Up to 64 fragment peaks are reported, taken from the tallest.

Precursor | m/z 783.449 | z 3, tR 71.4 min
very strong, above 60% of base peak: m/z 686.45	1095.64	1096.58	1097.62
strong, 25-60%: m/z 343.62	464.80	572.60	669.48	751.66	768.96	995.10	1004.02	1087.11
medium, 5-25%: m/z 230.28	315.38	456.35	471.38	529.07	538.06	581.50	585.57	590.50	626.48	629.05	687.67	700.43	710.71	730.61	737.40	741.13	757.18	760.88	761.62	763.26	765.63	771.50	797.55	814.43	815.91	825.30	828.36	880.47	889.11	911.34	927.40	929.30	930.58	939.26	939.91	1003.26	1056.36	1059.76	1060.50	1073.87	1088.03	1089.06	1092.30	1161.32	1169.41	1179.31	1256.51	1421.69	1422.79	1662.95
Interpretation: (+229.16)-LQTQQTYSIELQPGK(+229.16)R (confident, 99%)
PTMs: a TMT 6/10/11-plex tag on the N-terminus and a TMT 6/10/11-plex tag on K15; Monoisotopic mass: 2347.3265 Da; Matched intensity: 36%; Protein: Beta-mannosidase (MANBA, O00462); Protein positions: 258-273; Neutral mass: 2347.325 Da; Residues whose order the peaks leave open: P13-R16
Fragment assignments: y4 at 686.45 | y5 at 814.43 | y6 at 927.40 | y7 at 1056.36 | y7²⁺ at 529.07 | y8 at 1169.41 | y8²⁺ at 585.57 | y9²⁺ at 629.05 | y10²⁺ at 710.71 | y11²⁺ at 760.88 | y12²⁺ at 825.30 | y13²⁺ at 889.11 | y14²⁺ at 939.91 | y15²⁺ at 1004.02 | y15³⁺ at 669.48 | b2 at 471.38 | b4 at 700.43 | b5 at 828.36 | b8²⁺ at 590.50 | b10 at 1421.69 | b12 at 1662.95 | y5-NH3 at 797.55 | y12-H2O²⁺ at 815.91 | y14-H2O²⁺ at 930.58 | b6-H2O at 911.34 | b8-H2O²⁺ at 581.50 | a1 at 315.38 | b10+i at 1422.79

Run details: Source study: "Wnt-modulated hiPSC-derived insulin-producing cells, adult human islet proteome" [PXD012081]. The sample derives from Homo sapiens. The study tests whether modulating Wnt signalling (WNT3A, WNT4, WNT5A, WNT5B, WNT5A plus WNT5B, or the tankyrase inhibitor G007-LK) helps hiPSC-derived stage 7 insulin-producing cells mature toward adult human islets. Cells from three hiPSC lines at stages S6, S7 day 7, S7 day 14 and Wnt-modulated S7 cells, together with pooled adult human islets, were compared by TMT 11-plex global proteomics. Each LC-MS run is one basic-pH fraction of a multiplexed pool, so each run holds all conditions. The peptides result from digestion with trypsin. The fragmentation method was CID, and the measurements were made on Orbitrap Fusion. Fragment tolerance: 0.5 m/z.